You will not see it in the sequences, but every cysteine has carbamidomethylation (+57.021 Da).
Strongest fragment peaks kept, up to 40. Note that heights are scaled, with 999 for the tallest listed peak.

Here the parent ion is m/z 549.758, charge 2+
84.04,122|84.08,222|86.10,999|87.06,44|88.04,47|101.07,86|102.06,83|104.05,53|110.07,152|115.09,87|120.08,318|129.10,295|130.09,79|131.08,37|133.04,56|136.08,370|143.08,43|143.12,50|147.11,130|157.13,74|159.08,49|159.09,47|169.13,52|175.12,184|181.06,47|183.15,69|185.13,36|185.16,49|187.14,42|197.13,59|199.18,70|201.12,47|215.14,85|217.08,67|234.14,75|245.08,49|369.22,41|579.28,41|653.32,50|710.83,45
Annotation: 147.11 [y1 +K]; 234.14 [y2 +S]; 579.28 [y5 +DVM]; 129.10 [y1-18]; 130.09 [y1-17]; 101.07 [a1]; 84.04 [Imm-Q-17]; 84.08 [Imm-K-17]; 86.10 [Imm-L/I]; 88.04 [Imm-D]; 104.05 [Imm-M]; 136.08 [Imm-Y]
Proposed peptide: QDYLDVMSK
Conf.: 0.90
Monoisotopic mass: 1097.5063 Da
Intensity explained: 55%
Backbone bonds with an ion: 3 of 8
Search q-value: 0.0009
Taxon: Phaeocystis antarctica
Precursor neutral mass: 1097.501 Da

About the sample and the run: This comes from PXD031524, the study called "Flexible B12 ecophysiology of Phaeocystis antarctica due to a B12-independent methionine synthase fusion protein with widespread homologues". Biological source: Phaeocystis antarctica. The proteins underwent trypsin digestion. Measurements were performed with Q Exactive as the instrument.